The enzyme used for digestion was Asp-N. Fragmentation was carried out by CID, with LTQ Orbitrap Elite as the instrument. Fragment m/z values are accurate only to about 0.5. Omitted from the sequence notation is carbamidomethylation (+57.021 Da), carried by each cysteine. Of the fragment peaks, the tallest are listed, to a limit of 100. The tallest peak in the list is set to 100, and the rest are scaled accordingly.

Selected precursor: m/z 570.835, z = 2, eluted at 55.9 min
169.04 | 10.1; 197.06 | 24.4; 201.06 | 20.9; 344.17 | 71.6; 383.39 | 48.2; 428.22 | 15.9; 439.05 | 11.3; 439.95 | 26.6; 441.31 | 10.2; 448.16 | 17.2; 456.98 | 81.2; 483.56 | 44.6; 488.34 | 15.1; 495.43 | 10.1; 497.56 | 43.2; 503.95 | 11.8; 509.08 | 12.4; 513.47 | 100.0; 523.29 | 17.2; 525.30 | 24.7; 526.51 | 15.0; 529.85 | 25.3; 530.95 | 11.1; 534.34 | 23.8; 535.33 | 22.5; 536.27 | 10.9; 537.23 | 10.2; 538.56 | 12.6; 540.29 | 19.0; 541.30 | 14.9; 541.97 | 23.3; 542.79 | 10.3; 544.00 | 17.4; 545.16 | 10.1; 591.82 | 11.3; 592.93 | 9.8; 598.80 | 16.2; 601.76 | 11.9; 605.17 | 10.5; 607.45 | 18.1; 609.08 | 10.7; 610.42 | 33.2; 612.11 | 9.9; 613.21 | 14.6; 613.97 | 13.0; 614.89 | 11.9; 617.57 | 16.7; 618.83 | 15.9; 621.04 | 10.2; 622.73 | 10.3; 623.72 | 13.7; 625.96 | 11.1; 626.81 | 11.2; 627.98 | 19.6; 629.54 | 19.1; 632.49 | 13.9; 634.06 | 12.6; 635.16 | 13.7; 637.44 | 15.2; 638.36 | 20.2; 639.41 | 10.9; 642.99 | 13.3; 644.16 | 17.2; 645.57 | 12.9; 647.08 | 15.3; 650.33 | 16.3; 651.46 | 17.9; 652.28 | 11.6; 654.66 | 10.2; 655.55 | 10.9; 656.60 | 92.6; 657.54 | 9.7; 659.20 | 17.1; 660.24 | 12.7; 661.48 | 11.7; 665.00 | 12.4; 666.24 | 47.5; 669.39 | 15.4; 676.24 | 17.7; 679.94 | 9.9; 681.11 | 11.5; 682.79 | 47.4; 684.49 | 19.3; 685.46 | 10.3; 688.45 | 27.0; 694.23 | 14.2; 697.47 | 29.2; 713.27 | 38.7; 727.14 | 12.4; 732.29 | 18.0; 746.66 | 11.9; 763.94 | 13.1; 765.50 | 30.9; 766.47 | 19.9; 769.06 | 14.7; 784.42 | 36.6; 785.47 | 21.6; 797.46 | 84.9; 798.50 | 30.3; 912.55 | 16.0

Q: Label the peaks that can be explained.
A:
y3 344.17
y7 713.27
y8 784.42
y9 912.55
y9^2 456.98
y10^2 513.47
b4 428.22
b8 797.46
b10^2 497.56
a2 201.06
y8 M+1 785.47
b8 M+1 798.50

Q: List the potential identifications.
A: DIKAKGALPVE (prob. 0.99)